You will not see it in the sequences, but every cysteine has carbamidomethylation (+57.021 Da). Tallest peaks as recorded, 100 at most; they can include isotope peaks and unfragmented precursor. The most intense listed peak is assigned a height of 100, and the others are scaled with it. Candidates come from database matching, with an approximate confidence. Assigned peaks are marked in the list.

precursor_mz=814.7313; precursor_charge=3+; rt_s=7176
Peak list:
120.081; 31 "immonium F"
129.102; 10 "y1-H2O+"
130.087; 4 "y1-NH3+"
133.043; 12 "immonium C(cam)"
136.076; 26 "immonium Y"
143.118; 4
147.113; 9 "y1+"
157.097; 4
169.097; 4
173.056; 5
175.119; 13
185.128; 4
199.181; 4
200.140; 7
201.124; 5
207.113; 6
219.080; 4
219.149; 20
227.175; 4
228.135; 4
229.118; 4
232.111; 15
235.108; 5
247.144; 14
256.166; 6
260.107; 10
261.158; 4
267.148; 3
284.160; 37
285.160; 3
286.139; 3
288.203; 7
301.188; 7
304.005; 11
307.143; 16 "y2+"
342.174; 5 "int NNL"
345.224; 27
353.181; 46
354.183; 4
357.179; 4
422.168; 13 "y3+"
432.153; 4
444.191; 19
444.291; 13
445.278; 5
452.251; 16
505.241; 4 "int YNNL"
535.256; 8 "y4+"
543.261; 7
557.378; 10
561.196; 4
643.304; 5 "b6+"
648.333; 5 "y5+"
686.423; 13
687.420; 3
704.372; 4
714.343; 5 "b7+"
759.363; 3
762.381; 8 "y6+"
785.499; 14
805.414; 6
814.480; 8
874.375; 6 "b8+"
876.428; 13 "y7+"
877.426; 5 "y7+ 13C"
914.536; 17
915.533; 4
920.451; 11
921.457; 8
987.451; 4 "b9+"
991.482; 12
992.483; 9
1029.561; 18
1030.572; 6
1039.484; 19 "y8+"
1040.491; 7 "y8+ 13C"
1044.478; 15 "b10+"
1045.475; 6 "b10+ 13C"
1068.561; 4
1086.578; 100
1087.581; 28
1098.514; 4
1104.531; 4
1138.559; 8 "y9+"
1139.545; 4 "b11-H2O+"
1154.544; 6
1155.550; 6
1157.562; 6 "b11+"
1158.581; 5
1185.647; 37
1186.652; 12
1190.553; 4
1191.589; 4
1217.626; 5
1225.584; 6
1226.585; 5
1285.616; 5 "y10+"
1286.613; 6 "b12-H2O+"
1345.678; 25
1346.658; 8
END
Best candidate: GNDKDLACLGIFVYNNLIDCK (prob. 99%)
Mods: only the fixed ones; Molecular formula: C106H168N28O34S2; Intensity explained: 26%; Bond coverage: 15 of 20; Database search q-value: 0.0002; Measured neutral mass: 2441.172 Da

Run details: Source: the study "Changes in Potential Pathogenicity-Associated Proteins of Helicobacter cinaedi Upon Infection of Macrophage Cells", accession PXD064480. Taxon: Helicobacter cinaedi CCUG 18818 = ATCC BAA-847. Experimental condition: strain: ATCC BAA-847. The sample was digested using trypsin. Spectrometer: Q Exactive HF.